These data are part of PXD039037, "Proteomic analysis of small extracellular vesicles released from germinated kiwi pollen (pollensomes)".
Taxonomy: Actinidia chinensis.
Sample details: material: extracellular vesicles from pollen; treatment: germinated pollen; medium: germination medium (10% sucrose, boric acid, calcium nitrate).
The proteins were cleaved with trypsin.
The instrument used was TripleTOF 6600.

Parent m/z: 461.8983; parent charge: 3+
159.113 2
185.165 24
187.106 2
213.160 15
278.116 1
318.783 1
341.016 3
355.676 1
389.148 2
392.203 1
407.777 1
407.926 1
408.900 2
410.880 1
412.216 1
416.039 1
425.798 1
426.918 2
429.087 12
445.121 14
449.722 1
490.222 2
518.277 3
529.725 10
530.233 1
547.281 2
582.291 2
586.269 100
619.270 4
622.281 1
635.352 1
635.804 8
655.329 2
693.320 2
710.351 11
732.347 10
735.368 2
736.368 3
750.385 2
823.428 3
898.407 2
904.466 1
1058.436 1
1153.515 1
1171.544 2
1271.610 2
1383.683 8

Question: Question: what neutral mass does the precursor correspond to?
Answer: 1382.673 Da = 3 × (m/z − 1.00728).

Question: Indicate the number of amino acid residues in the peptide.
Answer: Number of residues: 12.

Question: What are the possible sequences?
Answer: LVIC[Carbamidomethyl]DQHGSQAR
Probability: 99%

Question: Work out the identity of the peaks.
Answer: y10++ = 586.269 | a2 = 185.165 | b2 = 213.160 | y9++ = 529.725 | parent = 1383.683 | y11++ = 635.804 | y5 = 518.277 | y10 = 1171.544 | y8 = 898.407 | int. IC[Carbamidomethyl]D = 389.148 | y6 = 655.329 | y7++ = 392.203 | y10-H2O = 1153.515 | y9 = 1058.436

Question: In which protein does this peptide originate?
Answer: Protein transport protein SEC23 (CEY00_Acc02922, A0A2R6RRH6), residues 708 to 719 (not unique: other genes encoding it, 4).

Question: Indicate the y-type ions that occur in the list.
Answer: y5, y6, y7, y8, y9, y10 and y11.

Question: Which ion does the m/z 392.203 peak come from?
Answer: mz=392.203; ion=y7++; description=the last 7 residues (QHGSQAR), charge 2+